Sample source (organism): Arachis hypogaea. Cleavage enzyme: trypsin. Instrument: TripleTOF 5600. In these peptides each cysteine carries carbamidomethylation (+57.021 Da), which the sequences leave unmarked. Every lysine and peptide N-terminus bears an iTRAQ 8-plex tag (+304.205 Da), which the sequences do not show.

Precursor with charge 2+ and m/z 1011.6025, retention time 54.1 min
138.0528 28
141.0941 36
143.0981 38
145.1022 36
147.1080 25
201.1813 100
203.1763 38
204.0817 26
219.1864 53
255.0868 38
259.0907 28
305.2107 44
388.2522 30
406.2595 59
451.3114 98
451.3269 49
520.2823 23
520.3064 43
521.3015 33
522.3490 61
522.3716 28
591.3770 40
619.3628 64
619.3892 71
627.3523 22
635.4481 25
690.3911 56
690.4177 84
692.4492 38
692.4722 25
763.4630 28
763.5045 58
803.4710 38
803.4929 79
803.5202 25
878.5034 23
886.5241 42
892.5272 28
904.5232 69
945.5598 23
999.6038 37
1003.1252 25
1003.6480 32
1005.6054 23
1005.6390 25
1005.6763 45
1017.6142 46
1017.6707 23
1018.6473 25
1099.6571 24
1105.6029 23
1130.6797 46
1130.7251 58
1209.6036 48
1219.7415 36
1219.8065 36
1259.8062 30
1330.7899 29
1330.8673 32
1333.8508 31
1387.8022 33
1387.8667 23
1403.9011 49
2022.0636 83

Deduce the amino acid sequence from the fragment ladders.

Charge 2+ and m/z 1011.6025 put the neutral mass of the precursor at 2021.190 Da.

y ladder, read from the C-terminal end, beginning with water plus a proton (19.018):
y1 451.3114: +432.2936 = K(+304.21)
y2 522.3490: +71.0376 = A
y3 635.4481: +113.0991 = L/I
y4 692.4722: +57.0241 = G
y5 763.5045: +71.0323 = A
y6 892.5272: +129.0227 = E
y? 1219.7415: +327.2143 = a gap (residues unknown)
Delta (MH+ - last y): 802.46 = a gap (residues unknown)

b series read N-terminus first; origin at a proton (1.007):
b1 406.2595: +405.2522 = T with the terminal +304.21
b2 520.3064: +114.0469 = N
b3 619.3628: +99.0564 = V
b4 690.4177: +71.0549 = A
b5 803.4929: +113.0752 = L/I
b6 904.5232: +101.0303 = T
b7 1017.6142: +113.0910 = L/I
b? 1330.7899: +313.1757 = a gap (residues unknown)
b? 1387.8022: +57.0123 = G
Delta (MH+ - H2O - last b): 616.38 = a gap (residues unknown)

Between the cleavages of b 1017.6142 and y 892.5272, by the precursor mass: 113.06 = L/I

Match: TNVALTLLEAGLAK, calculated mass 2021.235 Da. Telling L from I takes more than these masses.

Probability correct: 99%
Peak labels: 305.2107 -> whole tag, 406.2595 -> b1, 451.3114 -> y1, 520.3064 -> b2, 522.3490 -> y2, 591.3770 -> a3, 619.3628 -> b3, 635.4481 -> y3, 690.4177 -> b4, 692.4722 -> y4, 763.5045 -> y5, 803.4929 -> b5, 886.5241 -> b6-H2O, 892.5272 -> y6, 904.5232 -> b6, 999.6038 -> b7-H2O, 1003.1252 -> precursor-NH3 2+, 1005.6390 -> y7, 1017.6142 -> b7, 1130.7251 -> b8, 1219.7415 -> y9, 1330.7899 -> b10, 1387.8022 -> b11, 1403.9011 -> y11